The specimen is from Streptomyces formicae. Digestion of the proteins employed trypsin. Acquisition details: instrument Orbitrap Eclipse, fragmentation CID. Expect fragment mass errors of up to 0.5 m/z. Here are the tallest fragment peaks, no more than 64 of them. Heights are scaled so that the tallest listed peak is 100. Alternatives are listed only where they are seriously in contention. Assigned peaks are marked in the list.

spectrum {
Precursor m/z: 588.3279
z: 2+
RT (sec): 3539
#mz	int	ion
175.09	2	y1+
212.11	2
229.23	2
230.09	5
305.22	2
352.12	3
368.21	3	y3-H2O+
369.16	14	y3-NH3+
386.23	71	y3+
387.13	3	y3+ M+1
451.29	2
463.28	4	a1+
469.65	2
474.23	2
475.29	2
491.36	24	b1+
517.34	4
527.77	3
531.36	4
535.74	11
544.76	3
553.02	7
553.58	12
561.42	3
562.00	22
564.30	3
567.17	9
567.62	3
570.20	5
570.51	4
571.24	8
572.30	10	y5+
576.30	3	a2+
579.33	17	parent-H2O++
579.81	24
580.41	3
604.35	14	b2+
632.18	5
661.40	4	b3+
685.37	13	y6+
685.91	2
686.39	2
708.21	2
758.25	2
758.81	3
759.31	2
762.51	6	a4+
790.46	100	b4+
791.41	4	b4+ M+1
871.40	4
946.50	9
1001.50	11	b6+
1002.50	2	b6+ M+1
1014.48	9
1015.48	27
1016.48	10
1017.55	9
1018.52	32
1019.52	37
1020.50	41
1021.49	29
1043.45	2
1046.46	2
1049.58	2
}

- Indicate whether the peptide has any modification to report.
  Yes, the peptide bears a TMTpro tag on the N-terminus.

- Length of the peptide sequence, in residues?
  7 residues long.

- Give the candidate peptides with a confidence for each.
  1) (tmtpro)-WIGEPNR, probability 0.99